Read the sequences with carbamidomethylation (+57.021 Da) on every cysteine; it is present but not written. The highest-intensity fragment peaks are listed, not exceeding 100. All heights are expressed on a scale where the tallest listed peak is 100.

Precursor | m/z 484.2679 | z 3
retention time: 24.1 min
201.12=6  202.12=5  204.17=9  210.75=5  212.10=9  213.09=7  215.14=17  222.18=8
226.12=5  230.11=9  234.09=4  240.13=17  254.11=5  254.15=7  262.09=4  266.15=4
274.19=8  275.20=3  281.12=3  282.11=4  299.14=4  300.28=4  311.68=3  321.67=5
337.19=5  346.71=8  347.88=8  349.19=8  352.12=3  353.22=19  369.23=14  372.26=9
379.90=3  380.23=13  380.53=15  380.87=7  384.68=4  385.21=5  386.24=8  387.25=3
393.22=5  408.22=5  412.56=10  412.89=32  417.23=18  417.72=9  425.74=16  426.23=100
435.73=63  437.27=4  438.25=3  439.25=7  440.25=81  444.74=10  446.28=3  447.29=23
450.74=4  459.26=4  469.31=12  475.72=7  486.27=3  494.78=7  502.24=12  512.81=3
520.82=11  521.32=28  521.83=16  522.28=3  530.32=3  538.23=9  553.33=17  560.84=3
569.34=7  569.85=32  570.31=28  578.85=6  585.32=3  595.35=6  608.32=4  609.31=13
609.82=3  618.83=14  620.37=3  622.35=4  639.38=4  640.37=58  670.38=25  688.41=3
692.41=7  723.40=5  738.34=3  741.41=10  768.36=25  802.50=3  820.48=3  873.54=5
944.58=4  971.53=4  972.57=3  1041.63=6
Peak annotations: {"204.17": "y2-H2O", "215.14": "b2", "222.18": "y2", "240.13": "internal PAA", "266.15": "internal PPA", "275.20": "internal AAK[+4.0251]", "299.14": "y5-NH3^2+", "337.19": "internal PPAA", "372.26": "internal PAAK[+4.0251]", "384.68": "y7^2+", "412.89": "y12^3+", "447.29": "y4", "450.74": "y8^2+", "469.31": "internal PPAAK[+4.0251]", "521.32": "y11-H3PO4^2+", "569.85": "y12-H3PO4^2+", "570.31": "y11^2+", "609.82": "y12-H2O^2+", "618.83": "y12^2+", "620.37": "y13-H3PO4^2+", "670.38": "y7-H3PO4", "768.36": "y7", "873.54": "y9-H3PO4", "944.58": "y10-H3PO4", "1041.63": "y11-H3PO4"}
Plausible peptides:
#1 ITPPAAK[+4.0251]PGS[+79.9663]PQAK[+4.0251]	99%
Calculated mass: 1449.7832 Da | Protein: Nuclear pore complex protein Nup214 (NUP214, P35658) | Protein positions: 669-682 | Taxon: Homo sapiens | Measured neutral mass: 1449.782 Da

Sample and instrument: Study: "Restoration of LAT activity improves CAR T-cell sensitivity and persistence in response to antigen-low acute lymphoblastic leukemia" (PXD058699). Species: Homo sapiens. Conditions of this sample: strain: Jurkat (CD22BBz CAR clone) co-incubated with NALM6; material: cells; time: 15 min co-incubation; extract: phosphopeptides (TiO2 and Fe-NTA enrichment); fraction: high pH fraction 5. The proteins were cleaved with trypsin. Fragmentation: HCD; instrument: Q Exactive HF-X.